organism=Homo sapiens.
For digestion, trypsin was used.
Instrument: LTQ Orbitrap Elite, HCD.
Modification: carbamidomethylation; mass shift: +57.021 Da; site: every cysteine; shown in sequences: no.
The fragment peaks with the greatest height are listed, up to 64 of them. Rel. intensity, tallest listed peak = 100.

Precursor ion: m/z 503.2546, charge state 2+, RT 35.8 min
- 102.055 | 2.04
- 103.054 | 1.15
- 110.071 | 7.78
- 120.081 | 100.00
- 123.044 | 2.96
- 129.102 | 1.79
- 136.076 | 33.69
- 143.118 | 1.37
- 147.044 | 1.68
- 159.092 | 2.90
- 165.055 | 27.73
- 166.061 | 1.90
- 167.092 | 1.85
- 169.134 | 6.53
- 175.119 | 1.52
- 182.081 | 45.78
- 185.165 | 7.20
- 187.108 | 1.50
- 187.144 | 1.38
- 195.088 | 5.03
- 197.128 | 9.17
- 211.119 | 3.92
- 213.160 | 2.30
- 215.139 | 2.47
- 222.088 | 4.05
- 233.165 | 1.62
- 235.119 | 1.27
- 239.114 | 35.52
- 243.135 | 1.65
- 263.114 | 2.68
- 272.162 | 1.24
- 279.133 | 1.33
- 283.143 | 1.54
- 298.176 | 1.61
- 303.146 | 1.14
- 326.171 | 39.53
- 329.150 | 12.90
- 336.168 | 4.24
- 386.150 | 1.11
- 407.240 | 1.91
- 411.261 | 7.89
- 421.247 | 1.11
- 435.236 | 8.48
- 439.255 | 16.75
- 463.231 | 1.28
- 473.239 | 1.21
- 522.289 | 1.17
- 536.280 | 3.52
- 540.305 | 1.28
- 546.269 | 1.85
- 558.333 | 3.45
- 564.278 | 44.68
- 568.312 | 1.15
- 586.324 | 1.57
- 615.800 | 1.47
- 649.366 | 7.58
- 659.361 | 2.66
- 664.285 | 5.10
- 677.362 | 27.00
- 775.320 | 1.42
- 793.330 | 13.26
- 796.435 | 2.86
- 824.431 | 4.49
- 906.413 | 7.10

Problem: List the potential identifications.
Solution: THPVEIFY
Confidence: firm, 99%

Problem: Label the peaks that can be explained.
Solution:
E immonium 102.055
H immonium 110.071
F immonium 120.081
Y immonium 136.076
internal-PV-CO 169.134
y1 182.081
internal-PV 197.128
a2 211.119
internal-EI-CO 215.139
internal-HP 235.119
b2 239.114
internal-EI 243.135
internal-PVE 326.171
y2 329.150
b3 336.168
a4 407.240
b4 435.236
internal-PVEI 439.255
internal-HPVE 463.231
a5 536.280
b5-H2O 546.269
b5 564.278
internal-PVEIF 586.324
a6 649.366
b6 677.362
a7 796.435
b7 824.431

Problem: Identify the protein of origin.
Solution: ATP-dependent RNA helicase DHX15 (DHX15, O43143), residues 316 to 323.

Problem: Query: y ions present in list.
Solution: y1 and y2.